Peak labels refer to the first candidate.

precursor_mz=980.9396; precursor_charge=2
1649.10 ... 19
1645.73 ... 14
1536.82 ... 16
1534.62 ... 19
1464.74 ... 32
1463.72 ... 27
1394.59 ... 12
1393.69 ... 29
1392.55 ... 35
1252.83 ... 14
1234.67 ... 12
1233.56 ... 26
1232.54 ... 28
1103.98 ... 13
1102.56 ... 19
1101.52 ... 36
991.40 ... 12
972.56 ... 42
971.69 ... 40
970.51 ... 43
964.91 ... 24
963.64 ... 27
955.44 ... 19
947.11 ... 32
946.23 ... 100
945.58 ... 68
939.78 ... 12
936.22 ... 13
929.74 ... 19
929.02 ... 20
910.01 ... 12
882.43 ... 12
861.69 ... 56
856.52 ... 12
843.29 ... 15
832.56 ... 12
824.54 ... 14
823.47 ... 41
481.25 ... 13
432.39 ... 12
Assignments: 432.39: y4, 823.47: y7 +NNY, 970.51: y8 +F, 1101.52: y9 +M, 1232.54: y10 +M, 1392.55: y11 +C(+57.02), 1463.72: y12 +A, 1534.62: y13 +A, 910.01: y16++ +GLN, 945.58: y17++ +A, 991.40: b10, 481.25: b6-NH3, 843.29: b9-NH3, 824.54: y7 M+1, 1102.56: y9 M+1, 1233.56: y10 M+1, 1393.69: y11 M+1
Peptide matches:
  AAGLNAAC(+57.02)MMFNNYDGLK (high)
Modified residues: carbamidomethylation on C8 | Chemical formula: C83H129N23O26S3 | Mass error: +0.3 ppm | Share of listed intensity explained: 44% | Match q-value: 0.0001 | Measured neutral mass: 1959.865 Da | Order not fixed by the main ion series: G3-N5, N12-Y14, D15-K18

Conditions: Sample species: Eubacterium limosum. The sample: strain: ATCC 8486; genome: CP019962.1; material: cells; treatment: gamma-butyrobetaine as growth substrate; dose: 50 mM; medium: defined anaerobic low salt medium. Digestion was done with trypsin. The peptides were measured on Orbitrap Fusion. Fragment tolerance: 0.5 m/z.